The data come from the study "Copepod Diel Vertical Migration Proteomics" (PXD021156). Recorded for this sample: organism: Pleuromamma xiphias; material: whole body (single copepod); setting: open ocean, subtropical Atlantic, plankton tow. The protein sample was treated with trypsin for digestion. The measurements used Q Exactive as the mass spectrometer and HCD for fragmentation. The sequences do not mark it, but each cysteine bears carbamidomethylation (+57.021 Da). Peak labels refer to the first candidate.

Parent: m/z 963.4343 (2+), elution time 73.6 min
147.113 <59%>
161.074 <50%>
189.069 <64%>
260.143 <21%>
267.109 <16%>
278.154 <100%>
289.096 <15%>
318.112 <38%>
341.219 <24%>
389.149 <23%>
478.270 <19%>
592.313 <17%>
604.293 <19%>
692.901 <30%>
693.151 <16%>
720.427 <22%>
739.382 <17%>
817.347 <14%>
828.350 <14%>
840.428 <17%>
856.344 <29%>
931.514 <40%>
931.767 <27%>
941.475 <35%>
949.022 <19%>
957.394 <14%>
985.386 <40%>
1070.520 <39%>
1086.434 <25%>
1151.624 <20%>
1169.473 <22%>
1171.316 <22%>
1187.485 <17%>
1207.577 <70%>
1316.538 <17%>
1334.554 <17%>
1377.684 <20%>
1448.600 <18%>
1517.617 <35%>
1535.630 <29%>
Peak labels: 147.113 y1 | 161.074 a2 | 189.069 b2 | 260.143 y2-H2O | 267.109 HE internal | 278.154 y2 | 289.096 ACG internal | 318.112 b3 | 389.149 b4 | 478.270 y4 | 592.313 y5 | 604.293 y10^2+ | 739.382 y6 | 828.350 a8 | 840.428 y7 | 856.344 b8 | 941.475 y8 | 957.394 a9 | 985.386 b9 | 1070.520 y9 | 1086.434 b10 | 1169.473 b11-H2O | 1187.485 b11 | 1207.577 y10 | 1316.538 b12-H2O | 1334.554 b12 | 1377.684 y12 | 1448.600 b13 | 1517.617 b14-H2O | 1535.630 b14
Hits:
1. GMEACGIHETTFNSIMK - very strong
Modified residues: only the fixed ones; Calculated mass: 1924.8481 Da; Error: +3.1 ppm; Intensity explained: 80%; Backbone bonds with an ion: 14 of 16; Cleavage: one end was not made by the enzyme